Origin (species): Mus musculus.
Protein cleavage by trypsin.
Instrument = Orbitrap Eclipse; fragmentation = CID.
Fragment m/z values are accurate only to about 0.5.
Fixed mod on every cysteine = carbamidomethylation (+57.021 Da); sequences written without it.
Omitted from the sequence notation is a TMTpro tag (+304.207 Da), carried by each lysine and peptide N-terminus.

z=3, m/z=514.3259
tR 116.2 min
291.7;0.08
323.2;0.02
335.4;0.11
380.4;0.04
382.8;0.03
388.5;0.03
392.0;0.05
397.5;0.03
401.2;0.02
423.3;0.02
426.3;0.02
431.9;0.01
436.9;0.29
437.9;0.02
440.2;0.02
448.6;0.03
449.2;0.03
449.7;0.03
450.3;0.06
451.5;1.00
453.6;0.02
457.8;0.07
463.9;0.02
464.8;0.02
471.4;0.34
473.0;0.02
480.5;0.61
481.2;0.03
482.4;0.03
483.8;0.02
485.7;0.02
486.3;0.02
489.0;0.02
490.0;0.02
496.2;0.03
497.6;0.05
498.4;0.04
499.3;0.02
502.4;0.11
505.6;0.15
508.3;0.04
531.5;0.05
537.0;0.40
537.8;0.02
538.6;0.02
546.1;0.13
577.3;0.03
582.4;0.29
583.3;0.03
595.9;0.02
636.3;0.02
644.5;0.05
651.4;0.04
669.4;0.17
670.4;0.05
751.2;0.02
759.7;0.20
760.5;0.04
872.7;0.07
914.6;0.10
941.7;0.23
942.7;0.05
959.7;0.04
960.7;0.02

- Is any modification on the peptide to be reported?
  No modifications to list.

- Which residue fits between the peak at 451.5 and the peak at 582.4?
  Measured gap 130.9 versus residue mass 131.0: a match to methionine (M).

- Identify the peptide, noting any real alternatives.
  LILDLSMK, probability 0.99

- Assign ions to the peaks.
  - y1, 451.5
- b6 2+, 480.5
- b7-H2O 2+, 537.0
- b6-H2O 2+, 471.4
- y2, 582.4
- b5 2+, 436.9
- b6-H2O, 941.7
- b4, 759.7
- y3, 669.4
- y6 2+, 505.6
- b7 2+, 546.1
- y3 2+, 335.4
- b5, 872.7
- b3, 644.5
- y3 13C, 670.4
- y4 2+, 392.0
- b6-H2O 13C, 942.7
- b2, 531.5
- b6, 959.7
- b4 2+, 380.4
- b4 13C, 760.5
- y2 13C, 583.3
- b6 13C, 960.7

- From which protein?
  Spermine synthase (Sms, P97355), residues 297 to 304.

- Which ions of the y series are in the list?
  y1, y2, y3, y4 and y6.

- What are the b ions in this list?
  b2, b3, b4, b5, b6 and b7.